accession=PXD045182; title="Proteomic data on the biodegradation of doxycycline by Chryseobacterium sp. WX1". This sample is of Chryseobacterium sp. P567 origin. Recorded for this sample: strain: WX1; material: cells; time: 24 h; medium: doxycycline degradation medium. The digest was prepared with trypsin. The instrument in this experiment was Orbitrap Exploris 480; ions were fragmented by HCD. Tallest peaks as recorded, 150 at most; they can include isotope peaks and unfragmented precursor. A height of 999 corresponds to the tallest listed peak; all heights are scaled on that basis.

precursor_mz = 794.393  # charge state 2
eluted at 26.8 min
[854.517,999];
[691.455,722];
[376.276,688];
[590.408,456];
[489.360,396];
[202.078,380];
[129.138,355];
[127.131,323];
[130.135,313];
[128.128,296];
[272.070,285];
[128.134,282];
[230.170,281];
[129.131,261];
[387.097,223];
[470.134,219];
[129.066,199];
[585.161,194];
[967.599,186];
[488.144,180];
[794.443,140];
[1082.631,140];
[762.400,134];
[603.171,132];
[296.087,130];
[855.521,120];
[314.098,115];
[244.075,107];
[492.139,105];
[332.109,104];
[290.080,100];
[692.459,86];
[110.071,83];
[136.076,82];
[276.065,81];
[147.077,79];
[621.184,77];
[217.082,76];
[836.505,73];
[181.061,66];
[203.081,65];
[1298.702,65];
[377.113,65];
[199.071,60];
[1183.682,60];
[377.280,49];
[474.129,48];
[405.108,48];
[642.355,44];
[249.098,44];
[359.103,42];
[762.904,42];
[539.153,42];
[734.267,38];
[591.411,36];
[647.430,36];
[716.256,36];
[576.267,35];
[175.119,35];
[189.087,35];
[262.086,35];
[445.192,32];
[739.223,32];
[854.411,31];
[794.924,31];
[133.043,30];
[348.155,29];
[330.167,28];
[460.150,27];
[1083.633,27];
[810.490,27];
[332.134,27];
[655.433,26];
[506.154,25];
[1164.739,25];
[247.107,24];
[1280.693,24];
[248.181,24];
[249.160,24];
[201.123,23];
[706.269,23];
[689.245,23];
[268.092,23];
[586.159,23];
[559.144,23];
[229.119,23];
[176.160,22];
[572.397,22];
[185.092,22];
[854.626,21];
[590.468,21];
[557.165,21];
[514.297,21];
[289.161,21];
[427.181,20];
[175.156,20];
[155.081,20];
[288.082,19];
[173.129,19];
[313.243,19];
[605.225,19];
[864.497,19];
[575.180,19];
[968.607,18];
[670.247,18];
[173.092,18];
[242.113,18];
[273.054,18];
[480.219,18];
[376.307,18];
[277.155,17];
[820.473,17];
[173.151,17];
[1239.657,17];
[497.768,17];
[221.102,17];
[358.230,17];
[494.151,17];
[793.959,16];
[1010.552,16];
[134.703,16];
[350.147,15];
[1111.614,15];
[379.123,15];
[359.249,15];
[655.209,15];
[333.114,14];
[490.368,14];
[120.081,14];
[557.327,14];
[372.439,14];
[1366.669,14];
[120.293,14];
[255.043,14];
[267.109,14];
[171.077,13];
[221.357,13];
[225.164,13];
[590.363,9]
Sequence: EC(+57.02)DTDIYTTIK(+229.16) - 99%
Modifications: carbamidomethylation on C2 and a TMT 6/10/11-plex tag on K11
Matched intensity: 71%
Bond coverage: 9 of 10
Source protein: Uncharacterized protein (EU348_15205, A0A411DQ22)
Protein positions: 111-121
Measured neutral mass: 1586.771 Da
Order taken from the database: E1-C2
Peak identities:
127.131 → tag reporter
128.128 → tag reporter
128.134 → tag reporter
129.131 → tag reporter
129.138 → tag reporter
130.135 → tag reporter
133.043 → immonium C(cam)
136.076 → immonium Y
189.087 → int DT-CO
199.071 → int DT-H2O
201.123 → int DI-CO
217.082 → int DT
229.119 → int DI
230.170 → intact tag
249.160 → int IY-CO
262.086 → a2+
272.070 → b2-H2O+
276.065 → int C(+57.02)D
277.155 → int IY
290.080 → b2+
314.098 → int DTD-H2O
330.167 → int TDI
332.109 → int DTD
333.114 → int DTD M+1
359.249 → y1-NH3+
376.276 → y1+
377.113 → a3+
377.280 → y1+ M+1
387.097 → b3-H2O+
405.108 → b3+
445.192 → int DTDI
488.144 → b4-H2O+
489.360 → y2+
490.368 → y2+ M+1
492.139 → int C(+57.02)DTD
506.154 → b4+
572.397 → y3-H2O+
590.408 → y3+
591.411 → y3+ M+1
603.171 → b5-H2O+
621.184 → b5+
691.455 → y4+
692.459 → y4+ M+1
706.269 → a6+
716.256 → b6-H2O+
734.267 → b6+
836.505 → y5-H2O+
854.517 → y5+
855.521 → y5+ M+1
967.599 → y6+
968.607 → y6+ M+1
1082.631 → y7+
1083.633 → y7+ M+1
1183.682 → y8+
1280.693 → y9-H2O+
1298.702 → y9+